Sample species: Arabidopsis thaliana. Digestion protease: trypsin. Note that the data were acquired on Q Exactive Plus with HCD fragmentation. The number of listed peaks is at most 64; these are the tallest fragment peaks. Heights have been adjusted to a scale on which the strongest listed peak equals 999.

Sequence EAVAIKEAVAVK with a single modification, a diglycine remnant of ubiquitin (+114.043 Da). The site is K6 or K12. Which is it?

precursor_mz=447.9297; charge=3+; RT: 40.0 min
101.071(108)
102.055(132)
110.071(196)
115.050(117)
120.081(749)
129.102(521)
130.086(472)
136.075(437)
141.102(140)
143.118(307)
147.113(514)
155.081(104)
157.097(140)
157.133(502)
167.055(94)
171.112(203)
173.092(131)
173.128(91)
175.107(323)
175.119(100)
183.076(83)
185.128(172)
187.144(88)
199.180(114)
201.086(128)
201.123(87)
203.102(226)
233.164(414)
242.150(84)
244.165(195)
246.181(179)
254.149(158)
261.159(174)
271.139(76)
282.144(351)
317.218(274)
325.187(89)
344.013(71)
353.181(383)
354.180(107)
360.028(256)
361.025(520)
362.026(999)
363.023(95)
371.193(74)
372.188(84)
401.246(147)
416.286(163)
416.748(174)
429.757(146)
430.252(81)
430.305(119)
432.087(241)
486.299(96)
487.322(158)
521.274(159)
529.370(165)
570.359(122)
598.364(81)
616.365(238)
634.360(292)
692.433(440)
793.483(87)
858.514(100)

For y1 at 147.113, y3 at 317.218 and y6 at 616.365, K6 gives a match and placement on K12 gives none. Position of the modification: K6. Written out: EAVAIK[GG]EAVAVK.

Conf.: 99%
Annotation:
y1: 147.113
y2: 246.181
y3: 317.218
y4: 416.286
y5: 487.322
y5(2+): 244.165
y6: 616.365
y7(2+): 429.757
y8(2+): 486.299
b2: 201.086
b4: 371.193
y1-18: 129.102
y1-17: 130.086
b2-18: 183.076
b3-18: 282.144
b4-18: 353.181
a1: 102.055
a2: 173.092
int. AVA: 242.150